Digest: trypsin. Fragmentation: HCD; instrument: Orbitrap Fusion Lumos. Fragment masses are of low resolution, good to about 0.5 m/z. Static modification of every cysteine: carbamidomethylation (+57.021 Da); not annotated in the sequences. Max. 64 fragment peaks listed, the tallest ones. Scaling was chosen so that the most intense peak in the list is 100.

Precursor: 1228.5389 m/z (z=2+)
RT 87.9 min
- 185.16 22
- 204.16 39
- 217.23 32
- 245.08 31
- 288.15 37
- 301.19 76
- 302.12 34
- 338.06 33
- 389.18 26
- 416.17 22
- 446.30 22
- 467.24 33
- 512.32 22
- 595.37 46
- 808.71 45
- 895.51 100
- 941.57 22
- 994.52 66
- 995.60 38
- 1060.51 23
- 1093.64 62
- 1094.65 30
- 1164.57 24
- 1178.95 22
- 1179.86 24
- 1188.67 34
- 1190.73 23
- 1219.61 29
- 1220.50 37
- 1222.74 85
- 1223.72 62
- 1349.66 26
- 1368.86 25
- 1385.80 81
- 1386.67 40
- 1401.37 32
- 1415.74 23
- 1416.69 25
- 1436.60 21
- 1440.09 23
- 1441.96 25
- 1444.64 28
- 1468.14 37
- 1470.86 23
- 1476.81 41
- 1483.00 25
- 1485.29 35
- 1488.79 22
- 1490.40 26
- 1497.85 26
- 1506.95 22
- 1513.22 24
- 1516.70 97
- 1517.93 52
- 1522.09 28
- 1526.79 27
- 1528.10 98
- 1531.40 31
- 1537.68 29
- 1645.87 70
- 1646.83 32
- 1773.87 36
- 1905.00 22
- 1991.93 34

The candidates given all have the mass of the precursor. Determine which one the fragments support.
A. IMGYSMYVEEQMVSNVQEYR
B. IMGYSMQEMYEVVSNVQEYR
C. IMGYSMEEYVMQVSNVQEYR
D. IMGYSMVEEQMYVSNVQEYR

Select B (IMGYSMQEMYEVVSNVQEYR). Matched fragment ions of the b and y series: 11 for A, 16 for B, 12 for C and 12 for D.

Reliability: 90%
Assigned peaks: 217.23 [a2], 245.08 [b2], 338.06 [y2], 467.24 [y3], 595.37 [y4], 808.71 [y6], 895.51 [y7], 994.52 [y8], 995.60 [y8 13C], 1093.64 [y9], 1094.65 [y9 13C], 1219.61 [precursor-H2O 2+], 1220.50 [precursor-NH3 2+], 1222.74 [y10], 1223.72 [y10 13C], 1368.86 [y11-NH3], 1385.80 [y11], 1386.67 [y11 13C], 1444.64 [b12-H2O], 1516.70 [y12], 1645.87 [y13], 1646.83 [y13 13C], 1773.87 [y14], 1905.00 [y15], 1991.93 [y16]